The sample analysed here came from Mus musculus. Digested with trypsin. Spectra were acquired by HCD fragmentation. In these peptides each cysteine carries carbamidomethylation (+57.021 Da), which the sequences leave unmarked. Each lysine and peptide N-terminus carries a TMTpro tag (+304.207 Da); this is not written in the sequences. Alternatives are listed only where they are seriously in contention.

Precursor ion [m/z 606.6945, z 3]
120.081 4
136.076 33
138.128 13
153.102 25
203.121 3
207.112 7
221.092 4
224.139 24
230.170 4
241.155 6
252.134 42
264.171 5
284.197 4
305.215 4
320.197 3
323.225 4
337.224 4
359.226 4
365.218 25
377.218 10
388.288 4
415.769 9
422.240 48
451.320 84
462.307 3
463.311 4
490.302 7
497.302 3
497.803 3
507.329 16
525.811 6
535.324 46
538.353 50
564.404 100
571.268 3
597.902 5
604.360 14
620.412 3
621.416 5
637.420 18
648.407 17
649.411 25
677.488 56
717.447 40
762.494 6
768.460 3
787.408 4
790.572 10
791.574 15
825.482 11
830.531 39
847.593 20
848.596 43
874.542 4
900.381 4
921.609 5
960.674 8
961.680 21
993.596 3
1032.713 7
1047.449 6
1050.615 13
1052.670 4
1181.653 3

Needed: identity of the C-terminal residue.
K (lysine).

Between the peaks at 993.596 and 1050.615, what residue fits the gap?
The two peaks differ by 57.019; this matches glycine (G), residue mass 57.021.

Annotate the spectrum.
451.320 y1, 538.353 y2, 717.447 b4, 830.531 b5, 136.076 immonium Y, 637.420 y3, 604.360 b3, 1050.615 b7, 825.482 y5, 305.215 whole tag, 993.596 b6, 768.460 y4, 1181.653 b8

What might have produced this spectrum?
ALDLLYGMVSK
Confidence: 99%

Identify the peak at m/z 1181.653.
Identity of m/z 1181.653: b8 - the first 8 residues (ALDLLYGM), charge 1+.

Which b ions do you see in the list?
b3, b4, b5, b6, b7 and b8.